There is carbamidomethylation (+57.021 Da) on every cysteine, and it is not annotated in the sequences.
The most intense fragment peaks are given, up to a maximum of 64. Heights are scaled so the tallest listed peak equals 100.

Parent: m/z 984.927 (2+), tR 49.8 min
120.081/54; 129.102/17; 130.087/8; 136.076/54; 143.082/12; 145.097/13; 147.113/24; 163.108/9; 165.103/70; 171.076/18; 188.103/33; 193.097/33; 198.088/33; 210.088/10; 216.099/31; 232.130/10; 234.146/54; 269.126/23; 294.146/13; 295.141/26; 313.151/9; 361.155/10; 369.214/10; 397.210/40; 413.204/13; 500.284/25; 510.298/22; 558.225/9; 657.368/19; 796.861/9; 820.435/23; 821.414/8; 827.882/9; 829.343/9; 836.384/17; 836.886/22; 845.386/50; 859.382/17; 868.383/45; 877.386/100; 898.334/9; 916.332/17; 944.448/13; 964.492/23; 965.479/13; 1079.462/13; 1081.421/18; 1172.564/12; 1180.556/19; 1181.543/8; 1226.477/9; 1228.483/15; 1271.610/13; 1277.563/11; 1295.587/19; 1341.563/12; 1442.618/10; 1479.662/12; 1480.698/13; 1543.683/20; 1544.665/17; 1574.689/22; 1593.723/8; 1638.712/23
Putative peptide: NTPP[+15.9949]TM[+15.9949]DTDGSYFLYSK
Confidence: probable, 90%
Mods: oxidation on P4 and oxidation on M6
Theoretical neutral mass: 1967.8459 Da
Intensity explained: 58%
Bonds covered: 13 of 16
Observed mass: 1967.839 Da
Annotation: 120.081: immonium F, 129.102: y1-H2O, 130.087: y1-NH3, 136.076: immonium Y, 147.113: y1, 188.103: a2, 198.088: b2-H2O, 216.099: b2, 234.146: y2, 295.141: b3-H2O, 313.151: b3, 397.210: y3, 413.204: internal TPP[+15.9949]T, 510.298: y4, 657.368: y5, 820.435: y6, 845.386: y15-CH4SO(2+), 868.383: y15-H2O(2+), 877.386: y15(2+), 964.492: y8, 1180.556: y10, 1277.563: y11-H2O, 1295.587: y11, 1442.618: y12, 1479.662: y13-CH4SO, 1543.683: y13, 1638.712: y14-H2O

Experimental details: Taxon: Homo sapiens. Conditions of this sample: strain: A375; material: cell lysate; genotype: empty vector; extract: anti-Flag immunoprecipitation. The digesting enzyme was trypsin. Peptides were fragmented with HCD and the spectra were recorded on LTQ Orbitrap.